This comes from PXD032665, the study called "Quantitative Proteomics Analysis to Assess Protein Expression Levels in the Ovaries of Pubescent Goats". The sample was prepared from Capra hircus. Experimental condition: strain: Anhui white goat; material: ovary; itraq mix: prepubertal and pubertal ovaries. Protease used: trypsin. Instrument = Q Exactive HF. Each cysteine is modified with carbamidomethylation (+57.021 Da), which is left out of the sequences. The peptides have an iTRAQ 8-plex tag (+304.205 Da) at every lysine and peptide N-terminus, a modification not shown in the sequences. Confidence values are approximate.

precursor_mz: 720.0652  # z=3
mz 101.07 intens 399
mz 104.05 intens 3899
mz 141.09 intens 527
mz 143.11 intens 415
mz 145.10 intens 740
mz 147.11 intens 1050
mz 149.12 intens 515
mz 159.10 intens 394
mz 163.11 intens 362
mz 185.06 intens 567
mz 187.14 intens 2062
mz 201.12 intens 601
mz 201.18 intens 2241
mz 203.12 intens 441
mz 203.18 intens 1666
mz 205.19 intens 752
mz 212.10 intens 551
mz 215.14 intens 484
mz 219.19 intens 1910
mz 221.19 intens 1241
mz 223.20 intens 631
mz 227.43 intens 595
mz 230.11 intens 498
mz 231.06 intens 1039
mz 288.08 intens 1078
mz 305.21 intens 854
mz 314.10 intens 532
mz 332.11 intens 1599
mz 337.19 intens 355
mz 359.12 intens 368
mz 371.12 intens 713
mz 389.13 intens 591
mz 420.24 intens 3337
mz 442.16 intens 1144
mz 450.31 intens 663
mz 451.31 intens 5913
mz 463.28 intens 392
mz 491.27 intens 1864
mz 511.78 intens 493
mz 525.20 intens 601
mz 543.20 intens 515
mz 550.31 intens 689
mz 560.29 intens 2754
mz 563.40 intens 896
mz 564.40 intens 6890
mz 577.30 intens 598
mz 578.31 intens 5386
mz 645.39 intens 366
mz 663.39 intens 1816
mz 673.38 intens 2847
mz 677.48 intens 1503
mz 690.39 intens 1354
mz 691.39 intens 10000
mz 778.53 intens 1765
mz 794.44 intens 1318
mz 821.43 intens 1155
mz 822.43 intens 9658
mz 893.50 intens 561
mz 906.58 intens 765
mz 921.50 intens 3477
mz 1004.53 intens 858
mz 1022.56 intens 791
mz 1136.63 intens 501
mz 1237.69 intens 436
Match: DASLMVTN[Deamidated]DGATILK
Match confidence: 0.95
Lower-ranked matches: none in contention
Precursor error: -3.5 ppm
Matched intensity: 70%
Cleavages seen: 12 of 14
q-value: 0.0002
Precursor neutral mass: 2157.174 Da
Stretches of unproven order: N8-D9, G10-A11
Fragment assignments:
imm. M: 104.05
internal GAT-H2O: 212.10
internal GAT: 230.11
internal N[Deamidated]D: 231.06
internal N[Deamidated]DG: 288.08
b1: 420.24
y1: 451.31
a2: 463.28
b2: 491.27
a3: 550.31
b3-H2O: 560.29
y2: 564.40
b3: 578.31
a4: 663.39
b4-H2O: 673.38
y3: 677.48
b4: 691.39
y4: 778.53
a5: 794.44
b5: 822.43
a6: 893.50
y6: 906.58
b6: 921.50
b7-H2O: 1004.53
b7: 1022.56
y8: 1136.63
y9: 1237.69